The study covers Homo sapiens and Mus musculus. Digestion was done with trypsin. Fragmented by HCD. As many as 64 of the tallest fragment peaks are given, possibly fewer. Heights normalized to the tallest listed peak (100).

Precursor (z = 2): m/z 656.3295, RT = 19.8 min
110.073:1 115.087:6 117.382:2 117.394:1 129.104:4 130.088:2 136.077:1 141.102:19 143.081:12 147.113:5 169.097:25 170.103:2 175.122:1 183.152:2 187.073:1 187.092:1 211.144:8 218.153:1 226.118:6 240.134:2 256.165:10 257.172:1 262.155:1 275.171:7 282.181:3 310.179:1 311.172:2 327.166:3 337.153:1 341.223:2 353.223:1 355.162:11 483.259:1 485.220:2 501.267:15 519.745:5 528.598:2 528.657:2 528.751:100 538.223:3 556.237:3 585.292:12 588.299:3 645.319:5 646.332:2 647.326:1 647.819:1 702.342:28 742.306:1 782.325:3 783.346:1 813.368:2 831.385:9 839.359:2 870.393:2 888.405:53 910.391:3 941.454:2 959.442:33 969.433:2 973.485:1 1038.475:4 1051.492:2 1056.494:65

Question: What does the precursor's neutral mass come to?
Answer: 1310.644 Da. Working: subtract the proton mass 1.00728 from the m/z, then multiply by 2.

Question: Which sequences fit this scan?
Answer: AALPAGEGGSPEGAK
Conf.: 99%

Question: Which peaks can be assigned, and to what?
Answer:
528.751 → y12(2+)
1056.494 → y12
888.405 → y10
959.442 → y11
702.342 → y8
169.097 → internal PA
141.102 → internal PA-CO
501.267 → y5
585.292 → y13(2+)
143.081 → b2
355.162 → internal PAGE
256.165 → b3
831.385 → y9
211.144 → internal LP
275.171 → y3
226.118 → internal PAG
115.087 → a2
147.113 → y1
519.745 → y12-H2O(2+)
645.319 → y7
1038.475 → y12-H2O
588.299 → y6
282.181 → internal ALP
870.393 → y10-H2O
130.088 → y1-NH3
813.368 → y9-H2O
647.326 → precursor-H2O(2+)
647.819 → precursor-NH3(2+)
483.259 → y5-H2O
187.073 → internal GE

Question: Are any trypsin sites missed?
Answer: Zero missed sites.

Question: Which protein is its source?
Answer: Amphiphysin (Amph, Q7TQF7, Mus musculus), residues 491 to 505 (other genes whose proteins hold it: 1).